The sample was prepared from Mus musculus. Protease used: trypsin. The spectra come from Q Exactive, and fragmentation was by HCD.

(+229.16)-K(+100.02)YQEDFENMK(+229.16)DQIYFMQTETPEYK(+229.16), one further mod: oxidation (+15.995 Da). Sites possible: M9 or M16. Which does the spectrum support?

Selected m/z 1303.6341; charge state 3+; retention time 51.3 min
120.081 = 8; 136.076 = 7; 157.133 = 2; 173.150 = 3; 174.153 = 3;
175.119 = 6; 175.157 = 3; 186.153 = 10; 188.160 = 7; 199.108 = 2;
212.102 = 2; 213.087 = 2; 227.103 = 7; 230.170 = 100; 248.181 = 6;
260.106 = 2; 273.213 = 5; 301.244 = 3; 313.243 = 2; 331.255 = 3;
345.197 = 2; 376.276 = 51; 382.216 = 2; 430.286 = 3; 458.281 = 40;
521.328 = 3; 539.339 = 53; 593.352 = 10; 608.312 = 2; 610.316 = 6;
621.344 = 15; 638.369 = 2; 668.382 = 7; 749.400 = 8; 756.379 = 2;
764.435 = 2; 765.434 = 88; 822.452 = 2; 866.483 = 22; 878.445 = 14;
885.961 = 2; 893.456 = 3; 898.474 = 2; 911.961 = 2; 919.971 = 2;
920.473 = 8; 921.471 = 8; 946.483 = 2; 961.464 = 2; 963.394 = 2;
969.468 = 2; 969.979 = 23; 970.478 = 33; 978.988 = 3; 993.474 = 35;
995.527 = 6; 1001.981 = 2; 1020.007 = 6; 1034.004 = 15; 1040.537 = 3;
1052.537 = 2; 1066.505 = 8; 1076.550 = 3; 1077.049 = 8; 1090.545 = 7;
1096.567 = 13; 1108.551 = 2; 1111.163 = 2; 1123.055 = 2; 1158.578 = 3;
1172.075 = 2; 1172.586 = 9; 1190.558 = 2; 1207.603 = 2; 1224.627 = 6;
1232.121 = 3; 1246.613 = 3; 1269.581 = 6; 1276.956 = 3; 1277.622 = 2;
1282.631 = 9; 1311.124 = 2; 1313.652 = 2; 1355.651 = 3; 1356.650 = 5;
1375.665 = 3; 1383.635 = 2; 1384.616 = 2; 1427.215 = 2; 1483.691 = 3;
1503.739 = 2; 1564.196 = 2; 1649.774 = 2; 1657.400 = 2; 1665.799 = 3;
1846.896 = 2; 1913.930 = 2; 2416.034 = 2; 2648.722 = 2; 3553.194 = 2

Evidence: b11++ at 1001.981, b15++ at 1277.622 and y11 at 1665.799. Fits M9. Does not fit M16. The site of modification is M9; the peptide is (+229.16)-K(+100.02)YQEDFENM(+15.99)K(+229.16)DQIYFMQTETPEYK(+229.16).

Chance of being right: 90%
Matched peaks: 120.081: immonium F, 136.076: immonium Y, 199.108: int. TP, 227.103: int. PE, 230.170: cleaved tag, 260.106: int. MQ, 376.276: y1, 430.286: a1, 458.281: b1, 521.328: y2-H2O, 539.339: y2, 593.352: a2, 621.344: b2, 668.382: y3, 749.400: b3, 765.434: y4, 866.483: y5, 878.445: b4, 993.474: b5, 995.527: y6, 1001.981: b11++, 1096.567: y7, 1207.603: y8-NH3, 1224.627: y8, 1269.581: b7, 1277.622: b15++, 1383.635: b8, 1665.799: y11